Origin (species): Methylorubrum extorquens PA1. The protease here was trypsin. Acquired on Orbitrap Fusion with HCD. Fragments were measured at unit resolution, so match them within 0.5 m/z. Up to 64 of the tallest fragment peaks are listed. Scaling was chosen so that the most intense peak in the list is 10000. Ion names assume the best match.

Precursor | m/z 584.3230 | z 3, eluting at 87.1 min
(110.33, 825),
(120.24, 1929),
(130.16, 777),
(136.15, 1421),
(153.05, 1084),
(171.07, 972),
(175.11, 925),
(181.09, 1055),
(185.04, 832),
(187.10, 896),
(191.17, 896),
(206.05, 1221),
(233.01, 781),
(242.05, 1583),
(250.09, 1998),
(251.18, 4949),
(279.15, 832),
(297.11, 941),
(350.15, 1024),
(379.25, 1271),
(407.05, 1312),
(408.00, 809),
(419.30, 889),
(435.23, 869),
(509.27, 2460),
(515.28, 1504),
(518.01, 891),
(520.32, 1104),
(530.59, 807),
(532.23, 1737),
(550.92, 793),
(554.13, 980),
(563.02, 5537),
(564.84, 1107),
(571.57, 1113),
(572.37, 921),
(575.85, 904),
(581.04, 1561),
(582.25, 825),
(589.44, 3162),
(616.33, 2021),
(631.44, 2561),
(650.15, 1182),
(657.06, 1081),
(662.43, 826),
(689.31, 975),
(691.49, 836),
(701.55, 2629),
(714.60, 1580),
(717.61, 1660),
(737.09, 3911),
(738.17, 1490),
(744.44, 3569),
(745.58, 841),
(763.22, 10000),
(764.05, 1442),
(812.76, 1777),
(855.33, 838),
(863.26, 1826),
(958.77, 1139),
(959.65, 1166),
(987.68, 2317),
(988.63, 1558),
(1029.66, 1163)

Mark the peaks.
immonium F at 120.24, y1 at 175.11, a2 at 251.18, b2 at 279.15, b3 at 350.15, b4 at 407.05, y10++ at 515.28, b11++ at 518.01, b5 at 520.32, y11++ at 581.04, y5 at 589.44, y12++ at 616.33, y14++ at 701.55, y6 at 717.61, y15++ at 737.09, y9 at 958.77, y10 at 1029.66

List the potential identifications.
MFAGLAMAGALKPFIGR (0.99)

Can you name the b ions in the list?
b2, b3, b4, b5 and b11.

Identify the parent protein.
Nucleoside-diphosphate sugar epimerase (TK0001_5078, A0A2N9AWH9), residues 307 to 323 (not unique: other genes encoding it, 1).

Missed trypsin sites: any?
Count: 0.

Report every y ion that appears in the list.
y1, y5, y6, y9, y10, y11, y12, y14 and y15.